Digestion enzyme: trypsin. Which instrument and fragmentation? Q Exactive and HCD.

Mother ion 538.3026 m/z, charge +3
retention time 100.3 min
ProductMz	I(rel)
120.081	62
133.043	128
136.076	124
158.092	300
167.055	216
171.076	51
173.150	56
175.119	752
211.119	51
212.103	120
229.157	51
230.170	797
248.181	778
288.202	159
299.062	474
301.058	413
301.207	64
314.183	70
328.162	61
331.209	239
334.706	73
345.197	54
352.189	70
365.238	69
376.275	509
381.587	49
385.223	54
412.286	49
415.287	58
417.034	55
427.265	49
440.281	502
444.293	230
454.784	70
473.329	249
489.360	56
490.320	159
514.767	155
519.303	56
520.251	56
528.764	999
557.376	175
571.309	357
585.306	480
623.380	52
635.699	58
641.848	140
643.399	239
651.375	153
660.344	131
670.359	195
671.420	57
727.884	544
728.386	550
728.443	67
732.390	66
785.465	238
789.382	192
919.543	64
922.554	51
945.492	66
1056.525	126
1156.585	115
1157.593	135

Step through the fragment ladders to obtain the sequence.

The precursor is at m/z 538.3026, its charge is 3+, and its neutral mass is 1611.886 Da.

y ions read from the C-terminal end; the starting point is water plus a proton (19.018):
y1 175.119: +156.101 = R
y? 331.209: +156.090 = tentatively R, or G + V, order unknown
y? 444.293: +113.084 = L/I
y? 557.376: +113.083 = L/I
y? 671.420: +114.044 = N
y? 728.443: +57.023 = G
y? 785.465: +57.022 = G
y? 945.492: +160.027 = C(+57.02)
y? 1156.585: +211.093 = tentatively N + P, order unknown
What is left from the last y ion to MH+: 456.31 = tentatively A + R, or L/I + N, or Q + V, after taking off the terminal +229.16, order unknown

Starting from a proton (1.007), the b series reads from the N-terminus:
b1 301.207: +300.200 = A with the terminal +229.16
b? 1056.525: +755.318 = a gap (residues unknown)

Joining the ladders at b 301.207 and y 1156.585: 156.11 = R

These steps get as far as (tmt)-AR<gap 211.093>C(cam)GGNLL<gap 156.090>R, leaving the gaps open. Each L may be isoleucine.

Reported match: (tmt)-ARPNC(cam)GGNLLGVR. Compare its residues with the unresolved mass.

- PN: calculated 211.096, observed 211.093
- GV: calculated 156.090, observed 156.090
The whole peptide comes to 1611.883 Da, against 1611.886 measured.

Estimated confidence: confident, 99%
Explained peaks: 175.12: y1; 331.21: y3; 444.29: y4; 557.38: y5; 671.42: y6; 728.44: y7; 785.47: y8; 945.49: y9; 1156.59: y11; 301.21: b1; 229.16: b2(2+); 334.71: b4(2+); 1056.53: b8; 528.76: b8(2+); 585.31: b9(2+); 641.85: b10(2+); 670.36: b11(2+); 158.09: y1-NH3; 314.18: y3-NH3; 427.27: y4-NH3; 440.28: b2-NH3; 651.38: b4-NH3; 520.25: b8-NH3(2+); 212.10: internal PN; 133.04: Imm-C(cam); 230.17: cleaved tag; 1157.59: y11+i